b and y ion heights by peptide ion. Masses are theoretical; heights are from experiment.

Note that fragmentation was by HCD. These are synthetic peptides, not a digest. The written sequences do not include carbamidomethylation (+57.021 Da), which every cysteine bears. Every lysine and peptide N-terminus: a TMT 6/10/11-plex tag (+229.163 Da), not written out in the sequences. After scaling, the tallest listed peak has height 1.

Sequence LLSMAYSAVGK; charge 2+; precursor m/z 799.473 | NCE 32
343.2543 1.00 (b1)
376.2757 0.37 (y1)
433.2972 0.83 (y2)
456.3383 0.71 (b2)
532.3656 0.40 (y3)
543.3704 0.52 (b3)
603.4027 0.31 (y4)
674.4108 0.45 (b4)
690.4348 0.60 (y5)
745.4479 0.65 (b5)
853.4981 0.57 (y6)
908.5113 0.38 (b6)
924.5352 0.52 (y7)
995.5433 0.24 (b7)
1055.5757 0.26 (y8)
1066.5804 0.25 (b8)
1142.6077 0.60 (y9)
1165.6488 0.33 (b9)
1222.6703 0.09 (b10)
1255.6918 0.50 (y10)

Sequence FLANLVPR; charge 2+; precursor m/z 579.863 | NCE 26
175.1190 0.17 (y1)
272.1717 0.44 (y2)
371.2401 0.07 (y3)
377.2386 0.45 (b1)
484.3242 0.04 (y4)
490.3227 0.23 (b2)
561.3598 0.15 (b3)
598.3671 0.11 (y5)
669.4042 0.28 (y6)
675.4027 0.27 (b4)
782.4883 0.43 (y7)
788.4868 0.47 (b5)
887.5552 1.00 (b6)
984.6080 0.06 (b7)

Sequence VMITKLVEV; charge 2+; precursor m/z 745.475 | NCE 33
247.1288 0.02 (y2)
329.2386 0.35 (b1)
460.2791 0.23 (b2)
515.8391 0.03 (y7++)
516.3380 0.25 (b5++)
572.8801 0.60 (b6++)
573.3632 0.33 (b3)
622.4142 1.00 (b7++)
674.4108 0.07 (b4)
686.9355 0.94 (b8++)
816.5392 0.08 (y5)
917.5869 0.14 (y6)
1030.6710 0.08 (y7)
1031.6687 0.05 (b5)
1161.7114 0.23 (y8)

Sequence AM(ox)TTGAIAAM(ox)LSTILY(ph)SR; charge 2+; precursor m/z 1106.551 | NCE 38
175.1190 0.79 (y1)
262.1510 0.31 (y2)
301.2073 1.00 (b1)
448.2427 0.17 (b2)
505.1806 0.28 (y3)
549.2904 0.19 (b3)
618.2647 0.40 (y4)
650.3381 0.14 (b4)
707.3596 0.22 (b5)
731.3488 0.39 (y5)
778.3967 0.38 (b6)
832.3964 0.21 (y6)
891.4807 0.41 (b7)
919.4285 0.42 (y7)
962.5178 0.24 (b8)
1032.5126 0.34 (y8)
1033.5549 0.86 (b9)

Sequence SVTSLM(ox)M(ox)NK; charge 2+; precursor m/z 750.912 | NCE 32
317.2022 0.93 (b1)
376.2757 0.50 (y1)
416.2707 1.00 (b2)
490.3187 0.50 (y2)
517.3184 0.71 (b3)
604.3503 0.71 (b4)
637.3541 0.21 (y3)
717.4344 0.79 (b5)
784.3895 0.14 (y4)
864.4698 0.21 (b6)
984.5056 0.14 (y6)
1085.5532 0.21 (y7)
1184.6217 0.07 (y8)

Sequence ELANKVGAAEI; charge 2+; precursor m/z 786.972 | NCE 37
261.1445 0.02 (y2)
359.2128 0.72 (b1)
472.2969 0.41 (b2)
507.8210 0.66 (b5++)
557.3552 0.58 (b6++)
559.3086 0.02 (y6)
585.8660 0.61 (b7++)
621.3845 1.00 (b8++)
656.9031 0.71 (b9++)
721.4244 0.85 (b10++)
916.5665 0.09 (y7)
1014.6348 0.09 (b5)
1030.6094 0.12 (y8)
1101.6465 0.15 (y9)
1113.7032 0.03 (b6)
1170.7247 0.02 (b7)
1214.7306 0.13 (y10)
1241.7618 0.01 (b8)